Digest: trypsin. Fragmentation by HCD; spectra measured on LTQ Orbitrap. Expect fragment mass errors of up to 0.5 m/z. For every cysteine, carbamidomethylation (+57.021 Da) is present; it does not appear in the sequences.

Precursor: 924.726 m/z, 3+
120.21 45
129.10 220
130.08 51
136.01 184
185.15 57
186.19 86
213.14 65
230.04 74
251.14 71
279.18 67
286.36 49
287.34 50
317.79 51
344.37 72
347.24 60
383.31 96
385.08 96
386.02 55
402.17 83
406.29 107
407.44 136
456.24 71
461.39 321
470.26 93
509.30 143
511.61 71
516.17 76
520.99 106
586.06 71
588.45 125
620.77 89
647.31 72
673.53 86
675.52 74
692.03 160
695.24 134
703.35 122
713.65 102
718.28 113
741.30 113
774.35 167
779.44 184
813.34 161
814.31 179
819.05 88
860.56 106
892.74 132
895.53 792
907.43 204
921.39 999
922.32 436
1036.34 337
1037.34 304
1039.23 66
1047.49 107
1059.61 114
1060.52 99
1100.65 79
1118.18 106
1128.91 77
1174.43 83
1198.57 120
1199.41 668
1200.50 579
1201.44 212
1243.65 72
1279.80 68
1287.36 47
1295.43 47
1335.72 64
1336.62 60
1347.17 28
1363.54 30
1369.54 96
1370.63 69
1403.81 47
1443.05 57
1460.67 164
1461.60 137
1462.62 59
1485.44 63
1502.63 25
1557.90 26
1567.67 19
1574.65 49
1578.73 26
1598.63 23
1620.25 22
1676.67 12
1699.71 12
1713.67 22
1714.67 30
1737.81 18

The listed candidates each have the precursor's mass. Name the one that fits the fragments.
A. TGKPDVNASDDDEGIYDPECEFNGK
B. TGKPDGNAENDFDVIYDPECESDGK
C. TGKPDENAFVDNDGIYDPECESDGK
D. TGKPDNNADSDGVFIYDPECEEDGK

Candidate C. Matched b and y fragment ions: 7 for A, 12 for B, 19 for C and 4 for D.

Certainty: 98%
Ions assigned: 406.29 [y4] | 695.24 [y6] | 921.39 [y8] | 461.39 [y8++] | 1036.34 [y9] | 1199.41 [y10] | 1369.54 [y12] | 1598.63 [y14] | 1713.67 [y15] | 1243.65 [y22++] | 813.34 [b8] | 407.44 [b8++] | 1059.61 [b10] | 1174.43 [b11] | 1460.67 [b14] | 129.10 [y1-H2O] | 186.19 [y2-H2O] | 1295.43 [y11-NH3] | 136.01 [Imm-Y] | 922.32 [y8 isotope] | 1200.50 [y10 isotope] | 1370.63 [y12 isotope] | 1461.60 [b14 isotope] | 1714.67 [y15 isotope]